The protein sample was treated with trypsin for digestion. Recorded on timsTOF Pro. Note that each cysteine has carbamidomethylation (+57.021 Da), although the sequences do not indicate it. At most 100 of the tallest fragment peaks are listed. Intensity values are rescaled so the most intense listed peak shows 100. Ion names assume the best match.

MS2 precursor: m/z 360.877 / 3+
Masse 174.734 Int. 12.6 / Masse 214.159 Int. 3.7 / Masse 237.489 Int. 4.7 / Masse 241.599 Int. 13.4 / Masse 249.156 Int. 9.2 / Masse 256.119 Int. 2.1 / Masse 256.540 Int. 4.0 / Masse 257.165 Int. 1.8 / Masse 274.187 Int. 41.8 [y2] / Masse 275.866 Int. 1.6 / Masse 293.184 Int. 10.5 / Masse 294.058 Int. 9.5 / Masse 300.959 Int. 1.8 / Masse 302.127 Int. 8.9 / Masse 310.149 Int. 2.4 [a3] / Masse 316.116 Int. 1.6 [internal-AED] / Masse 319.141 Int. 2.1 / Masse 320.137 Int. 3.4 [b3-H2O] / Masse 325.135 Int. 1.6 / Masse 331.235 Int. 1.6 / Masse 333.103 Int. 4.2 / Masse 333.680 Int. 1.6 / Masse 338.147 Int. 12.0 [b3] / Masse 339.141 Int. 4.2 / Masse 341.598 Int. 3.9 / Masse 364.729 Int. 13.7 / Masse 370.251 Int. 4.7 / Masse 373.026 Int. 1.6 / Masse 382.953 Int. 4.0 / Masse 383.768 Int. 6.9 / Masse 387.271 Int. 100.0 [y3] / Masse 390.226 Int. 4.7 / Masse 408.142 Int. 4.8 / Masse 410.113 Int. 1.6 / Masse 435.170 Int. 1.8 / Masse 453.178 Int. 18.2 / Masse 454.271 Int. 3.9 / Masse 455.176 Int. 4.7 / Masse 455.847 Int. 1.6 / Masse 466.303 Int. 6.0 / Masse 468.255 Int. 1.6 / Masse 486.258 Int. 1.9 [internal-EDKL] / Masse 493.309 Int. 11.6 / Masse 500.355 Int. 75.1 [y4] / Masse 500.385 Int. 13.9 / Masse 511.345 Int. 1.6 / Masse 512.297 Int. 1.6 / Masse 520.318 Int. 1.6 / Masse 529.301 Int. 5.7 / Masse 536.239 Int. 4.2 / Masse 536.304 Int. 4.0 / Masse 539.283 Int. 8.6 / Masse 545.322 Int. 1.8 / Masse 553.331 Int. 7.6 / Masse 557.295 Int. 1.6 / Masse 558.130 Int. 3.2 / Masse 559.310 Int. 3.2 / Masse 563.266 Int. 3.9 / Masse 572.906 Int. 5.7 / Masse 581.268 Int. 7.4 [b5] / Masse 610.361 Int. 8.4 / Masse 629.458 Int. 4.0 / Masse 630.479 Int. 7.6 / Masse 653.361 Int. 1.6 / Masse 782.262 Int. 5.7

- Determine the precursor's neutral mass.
  Using (m/z − 1.00728) × 3, the mass is 1079.609 Da.

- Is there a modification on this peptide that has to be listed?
  Modifications to report: none.

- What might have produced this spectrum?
  HAEDKLIVR
ID confidence: 99%
Other possibilities: none found